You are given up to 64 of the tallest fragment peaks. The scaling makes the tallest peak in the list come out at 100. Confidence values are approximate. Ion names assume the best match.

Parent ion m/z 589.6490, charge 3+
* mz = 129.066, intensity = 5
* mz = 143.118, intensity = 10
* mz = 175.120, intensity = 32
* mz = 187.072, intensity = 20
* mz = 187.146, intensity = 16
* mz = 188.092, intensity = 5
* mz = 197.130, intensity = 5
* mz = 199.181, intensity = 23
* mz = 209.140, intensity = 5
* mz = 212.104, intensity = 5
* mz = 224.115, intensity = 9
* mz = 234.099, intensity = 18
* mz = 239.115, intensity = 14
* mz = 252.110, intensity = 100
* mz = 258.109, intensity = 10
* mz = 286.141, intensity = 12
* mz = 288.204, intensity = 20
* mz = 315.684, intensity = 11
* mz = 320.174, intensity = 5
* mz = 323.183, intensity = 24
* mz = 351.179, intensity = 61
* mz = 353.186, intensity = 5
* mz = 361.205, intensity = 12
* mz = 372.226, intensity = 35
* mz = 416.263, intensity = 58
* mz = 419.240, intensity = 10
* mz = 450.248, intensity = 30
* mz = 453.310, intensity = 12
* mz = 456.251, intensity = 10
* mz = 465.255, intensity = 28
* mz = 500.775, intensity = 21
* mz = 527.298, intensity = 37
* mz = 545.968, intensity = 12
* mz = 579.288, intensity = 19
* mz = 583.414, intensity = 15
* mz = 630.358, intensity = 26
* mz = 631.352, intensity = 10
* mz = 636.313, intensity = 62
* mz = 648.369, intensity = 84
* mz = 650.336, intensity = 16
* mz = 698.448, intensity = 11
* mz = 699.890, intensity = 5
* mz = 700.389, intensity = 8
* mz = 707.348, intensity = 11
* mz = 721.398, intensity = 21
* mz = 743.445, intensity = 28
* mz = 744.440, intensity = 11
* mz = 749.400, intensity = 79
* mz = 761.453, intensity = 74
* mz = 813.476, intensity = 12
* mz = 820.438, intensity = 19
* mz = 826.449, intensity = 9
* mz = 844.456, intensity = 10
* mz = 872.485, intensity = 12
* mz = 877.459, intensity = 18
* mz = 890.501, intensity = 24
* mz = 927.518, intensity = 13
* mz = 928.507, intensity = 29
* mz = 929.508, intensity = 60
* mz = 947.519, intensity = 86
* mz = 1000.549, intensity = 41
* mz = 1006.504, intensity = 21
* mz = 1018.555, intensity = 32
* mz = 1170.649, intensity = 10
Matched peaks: -
Hits: no reliable match

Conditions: The sample was prepared from Homo sapiens. Tandem mass spectra were obtained on Q Exactive.